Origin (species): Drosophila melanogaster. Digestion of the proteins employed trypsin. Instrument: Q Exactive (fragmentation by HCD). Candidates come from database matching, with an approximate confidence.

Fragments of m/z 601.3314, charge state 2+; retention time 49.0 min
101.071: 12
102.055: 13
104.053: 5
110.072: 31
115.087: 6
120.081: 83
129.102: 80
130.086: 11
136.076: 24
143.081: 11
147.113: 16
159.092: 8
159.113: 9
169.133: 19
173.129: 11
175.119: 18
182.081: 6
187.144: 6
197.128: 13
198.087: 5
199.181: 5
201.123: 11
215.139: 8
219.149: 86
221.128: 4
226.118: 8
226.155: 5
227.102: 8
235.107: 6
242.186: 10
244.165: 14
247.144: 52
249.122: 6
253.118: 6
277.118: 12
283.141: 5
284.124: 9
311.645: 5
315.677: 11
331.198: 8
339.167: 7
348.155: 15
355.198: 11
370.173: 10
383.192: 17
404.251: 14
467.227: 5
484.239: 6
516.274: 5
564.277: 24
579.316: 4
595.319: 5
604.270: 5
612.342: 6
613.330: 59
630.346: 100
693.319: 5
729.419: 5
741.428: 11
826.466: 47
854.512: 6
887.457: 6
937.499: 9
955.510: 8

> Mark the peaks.
630.346: y6, 219.149: a2, 120.081: immonium F, 129.102: y1-H2O, 247.144: b2, 826.466: y8, 169.133: int PV-CO, 383.192: int VPEG, 147.113: y1, 404.251: y4, 197.128: int PV, 102.055: immonium E, 277.118: int FE, 315.677: y6++, 173.129: int VT-CO, 201.123: int VT, 130.086: y1-NH3, 284.124: int PEG, 937.499: y9-H2O, 227.102: int EP, 955.510: y9, 249.122: int FE-CO, 484.239: int PEGVT, 729.419: y7, 579.316: int PVPEGV

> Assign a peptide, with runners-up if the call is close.
VFEPVPEGVTK
ID confidence: 90%